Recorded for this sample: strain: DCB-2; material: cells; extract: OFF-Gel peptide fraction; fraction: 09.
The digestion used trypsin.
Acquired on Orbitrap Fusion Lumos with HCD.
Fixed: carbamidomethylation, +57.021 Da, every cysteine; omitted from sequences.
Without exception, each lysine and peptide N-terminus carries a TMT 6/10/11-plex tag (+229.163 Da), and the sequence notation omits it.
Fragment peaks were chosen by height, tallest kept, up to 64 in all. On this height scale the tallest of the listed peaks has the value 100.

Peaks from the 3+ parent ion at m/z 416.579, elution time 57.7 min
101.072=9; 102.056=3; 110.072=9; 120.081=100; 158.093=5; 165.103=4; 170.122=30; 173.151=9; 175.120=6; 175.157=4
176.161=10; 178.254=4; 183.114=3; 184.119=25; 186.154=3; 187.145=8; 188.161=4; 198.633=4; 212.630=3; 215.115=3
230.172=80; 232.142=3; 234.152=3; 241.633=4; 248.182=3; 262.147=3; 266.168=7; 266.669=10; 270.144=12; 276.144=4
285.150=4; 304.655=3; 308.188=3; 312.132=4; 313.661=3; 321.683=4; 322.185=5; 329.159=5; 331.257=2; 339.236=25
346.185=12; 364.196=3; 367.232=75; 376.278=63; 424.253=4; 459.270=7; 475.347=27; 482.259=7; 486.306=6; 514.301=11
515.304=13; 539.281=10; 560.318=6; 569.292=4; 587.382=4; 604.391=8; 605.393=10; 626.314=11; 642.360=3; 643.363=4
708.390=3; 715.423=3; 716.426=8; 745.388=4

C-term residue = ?
K (lysine).

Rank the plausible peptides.
HDSGFVK (0.95)

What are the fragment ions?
[(376.278, "y1"), (475.347, "y2"), (367.232, "b1"), (184.119, "b1^2"), (482.259, "b2"), (241.633, "b2^2"), (569.292, "b3"), (285.150, "b3^2"), (626.314, "b4"), (313.661, "b4^2"), (605.393, "y3-17"), (276.144, "b3-18^2"), (304.655, "b4-18^2"), (339.236, "a1"), (110.072, "H immonium"), (120.081, "F immonium"), (230.172, "tag ion")]

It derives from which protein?
Arginine--tRNA ligase (argS, B8FZ89), residues 270 to 276.

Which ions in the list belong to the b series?
b1, b2, b3 and b4.

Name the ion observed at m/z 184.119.
That peak, m/z 184.119, is b1^2: the first residue (H), charge 2+.

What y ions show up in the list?
y1 and y2.